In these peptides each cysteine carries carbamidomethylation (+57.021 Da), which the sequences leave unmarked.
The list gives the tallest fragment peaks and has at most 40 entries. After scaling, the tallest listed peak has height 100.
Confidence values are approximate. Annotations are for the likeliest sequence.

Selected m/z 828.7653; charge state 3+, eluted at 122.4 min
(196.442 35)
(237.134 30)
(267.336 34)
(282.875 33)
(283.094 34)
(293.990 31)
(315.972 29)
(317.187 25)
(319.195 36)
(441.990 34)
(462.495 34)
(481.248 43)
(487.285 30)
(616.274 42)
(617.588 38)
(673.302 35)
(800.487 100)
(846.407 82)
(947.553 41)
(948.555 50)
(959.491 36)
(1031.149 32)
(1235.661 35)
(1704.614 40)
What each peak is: 237.134: b2, 319.195: y3, 800.487: y8, 846.407: b8, 947.553: y9, 959.491: b9
Peptide call: VHTQGPPEIFSDTQFPSLLATAK, 90%
PTMs: none | Mass error: +1.8 ppm | Intensity explained: 34% | Bonds covered: 6 of 22 | Source protein: Carnitine deficiency-associated gene expressed in ventricle 3 (CDV3, A0A671XH40) | Precursor neutral mass: 2483.274 Da

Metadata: Sample: Sparus aurata. Sample conditions: material: skin mucus; treatment: hypoxia. The protease used was trypsin. Tandem mass spectra were obtained on Q Exactive.